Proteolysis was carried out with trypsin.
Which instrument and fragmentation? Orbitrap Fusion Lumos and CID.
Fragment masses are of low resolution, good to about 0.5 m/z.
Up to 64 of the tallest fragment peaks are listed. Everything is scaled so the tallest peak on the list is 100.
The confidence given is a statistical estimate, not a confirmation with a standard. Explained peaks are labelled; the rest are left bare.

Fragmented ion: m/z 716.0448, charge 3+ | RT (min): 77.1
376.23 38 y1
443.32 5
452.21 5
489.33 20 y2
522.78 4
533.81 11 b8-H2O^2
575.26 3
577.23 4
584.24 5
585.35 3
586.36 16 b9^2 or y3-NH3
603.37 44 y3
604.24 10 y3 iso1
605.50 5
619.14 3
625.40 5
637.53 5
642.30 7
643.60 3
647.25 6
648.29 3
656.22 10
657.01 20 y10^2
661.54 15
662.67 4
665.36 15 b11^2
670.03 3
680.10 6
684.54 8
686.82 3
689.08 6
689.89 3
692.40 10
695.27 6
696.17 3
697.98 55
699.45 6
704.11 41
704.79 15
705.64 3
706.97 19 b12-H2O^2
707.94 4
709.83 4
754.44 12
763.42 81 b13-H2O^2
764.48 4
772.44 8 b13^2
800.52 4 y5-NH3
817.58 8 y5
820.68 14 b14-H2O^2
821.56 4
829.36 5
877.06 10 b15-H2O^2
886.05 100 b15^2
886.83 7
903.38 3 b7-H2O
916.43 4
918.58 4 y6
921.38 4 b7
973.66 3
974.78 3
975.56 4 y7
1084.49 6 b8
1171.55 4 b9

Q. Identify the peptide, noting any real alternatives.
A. [TMT6plex]-AANSC[Carbamidomethyl]TSYSGTTLNLK[TMT6plex] 99%